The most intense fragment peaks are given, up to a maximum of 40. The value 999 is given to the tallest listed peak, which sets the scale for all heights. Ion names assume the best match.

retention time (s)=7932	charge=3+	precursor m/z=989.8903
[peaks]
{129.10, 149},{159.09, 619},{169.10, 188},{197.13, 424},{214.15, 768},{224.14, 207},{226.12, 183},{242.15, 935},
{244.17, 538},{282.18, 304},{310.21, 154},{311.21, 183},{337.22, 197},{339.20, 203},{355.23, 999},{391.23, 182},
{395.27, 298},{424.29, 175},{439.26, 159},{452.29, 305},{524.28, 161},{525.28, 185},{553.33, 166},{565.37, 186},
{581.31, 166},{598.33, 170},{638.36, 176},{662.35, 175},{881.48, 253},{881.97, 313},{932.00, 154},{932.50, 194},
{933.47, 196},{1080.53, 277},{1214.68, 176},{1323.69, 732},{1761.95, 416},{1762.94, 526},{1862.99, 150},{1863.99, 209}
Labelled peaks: 129.10 [y1-18], 159.09 [Imm-W], 169.10 [PA internal], 197.13 [PV internal], 214.15 [a2], 224.14 [b2-18], 226.12 [GPA internal], 242.15 [b2], 244.17 [y2], 282.18 [PAL internal], 310.21 [PVL internal], 337.22 [b3-18], 339.20 [GPAL internal], 355.23 [b3], 391.23 [y3], 395.27 [PALL internal], 439.26 [PVLE internal], 581.31 [b5-17], 598.33 [b5], 662.35 [y12^2], 881.48 [y16^2], 881.97 [y16^2+i], 932.00 [y17^2], 932.50 [y17^2+i], 1323.69 [y12], 1761.95 [y16], 1862.99 [y17], 1863.99 [y17+i]
Candidates, best first:
  QLLWGPALLITPVLEPGKTEVTGYFPK (90%)
Mass error: -1.0 ppm; Explained intensity: 78%; Bonds covered: 8 of 26; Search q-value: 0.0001

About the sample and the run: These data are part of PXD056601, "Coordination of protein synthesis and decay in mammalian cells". This sample is of Mus musculus origin. Protease for the digest: trypsin. Fragmentation: HCD; instrument: Orbitrap Exploris 480.